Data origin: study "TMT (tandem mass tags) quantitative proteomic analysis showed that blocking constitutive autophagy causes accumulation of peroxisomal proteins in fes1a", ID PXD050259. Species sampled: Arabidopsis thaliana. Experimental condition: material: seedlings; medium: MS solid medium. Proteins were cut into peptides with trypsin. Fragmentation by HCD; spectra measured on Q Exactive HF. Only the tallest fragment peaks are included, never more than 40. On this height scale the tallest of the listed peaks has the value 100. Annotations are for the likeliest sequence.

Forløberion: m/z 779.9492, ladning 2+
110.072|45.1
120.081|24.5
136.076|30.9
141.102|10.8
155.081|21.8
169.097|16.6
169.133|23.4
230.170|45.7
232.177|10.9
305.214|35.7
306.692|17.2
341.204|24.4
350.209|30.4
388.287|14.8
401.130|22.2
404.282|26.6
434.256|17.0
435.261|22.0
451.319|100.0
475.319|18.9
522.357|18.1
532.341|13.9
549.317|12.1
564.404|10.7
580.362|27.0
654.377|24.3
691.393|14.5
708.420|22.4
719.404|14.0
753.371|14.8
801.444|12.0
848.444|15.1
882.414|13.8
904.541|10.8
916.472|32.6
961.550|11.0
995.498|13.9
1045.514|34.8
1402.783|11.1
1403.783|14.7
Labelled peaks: y1+ 451.32, y2+ 564.40, b1+ 434.26, b4+ 753.37, b5+ 882.41, b6+ 995.50, y6-NH3+ 961.55, Imm-F 120.08, intact tag 305.21
Call: (+304.21)-EFGDELLK(+304.21) (very strong, 99%)
Modifications: a TMTpro tag on the N-terminus and a TMTpro tag on K8 | Formula: C59[13C]14H117N11[15N]4O21 | Calculated mass: 1557.8900 Da | Intensity explained: 27% | Bonds covered: 5 of 7 | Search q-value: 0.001 | Observed mass: 1557.884 Da | Order taken from the database: F2-D4